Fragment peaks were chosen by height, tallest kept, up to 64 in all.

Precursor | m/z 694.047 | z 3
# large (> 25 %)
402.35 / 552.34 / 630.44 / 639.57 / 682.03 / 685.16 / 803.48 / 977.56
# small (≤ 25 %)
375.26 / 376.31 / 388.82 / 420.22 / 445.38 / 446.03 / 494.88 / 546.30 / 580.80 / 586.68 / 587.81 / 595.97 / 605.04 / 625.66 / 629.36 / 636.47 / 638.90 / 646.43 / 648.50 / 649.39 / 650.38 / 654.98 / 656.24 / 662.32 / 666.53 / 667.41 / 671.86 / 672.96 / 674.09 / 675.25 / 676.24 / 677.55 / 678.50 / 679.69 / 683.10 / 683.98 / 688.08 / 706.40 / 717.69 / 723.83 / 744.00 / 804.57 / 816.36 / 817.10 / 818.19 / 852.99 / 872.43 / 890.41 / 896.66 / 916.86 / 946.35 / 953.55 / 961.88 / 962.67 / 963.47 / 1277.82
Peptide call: [+229.1629]-RNFELVDSSPC[+57.0215]K[+42.0106]K[+229.1629]
Chance of being right: 99%
Next best: -
Protein: Serine/threonine-protein kinase greatwall (MASTL, Q96GX5) | Residues: 445-457 | Protein's organism: Homo sapiens | Order taken from the database: R1-F3
Assigned peaks:
- 376.31: y1 +K[+229.1629]
- 546.30: y2 +K[+42.0106]
- 706.40: y3 +C[+57.0215]
- 803.48: y4 +P
- 402.35: y4++
- 890.41: y5 +S
- 977.56: y6 +S
- 717.69: y10++
- 388.82: b4++
- 445.38: b5++ +L
- 494.88: b6++ +V
- 552.34: b7++ +D
- 595.97: b8++ +S
- 1277.82: b9 +S
- 639.57: b9++
- 852.99: b12++ +PC[+57.0215]K[+42.0106]
- 629.36: b3-H2O
- 630.44: b3-NH3 or b9-H2O++
- 872.43: b5-NH3 or y5-H2O
- 804.57: y4 13C

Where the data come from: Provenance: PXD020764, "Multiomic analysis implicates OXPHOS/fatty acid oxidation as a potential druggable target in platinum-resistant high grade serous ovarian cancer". Sample organism: Homo sapiens. Cell lysates digested, acetyl-lysine peptides enriched with an antibody, TMT-10plex labelled with a pooled bridge channel, analysed by LC-MS/MS on an Orbitrap Fusion. Sample conditions: material: cells; health: high grade serous ovarian cancer; extract: acetyl-lysine peptide enrichment (acetylome); multiplexed conditions: cell line pairs (platinum-sensitive and resistant), carboplatin 8 h, 24 h or vehicle, plus bridge channel. Digest: trypsin. Mass spectrometer: Orbitrap Fusion. Fragmentation method: CID. Fragment m/z values are accurate only to about 0.5.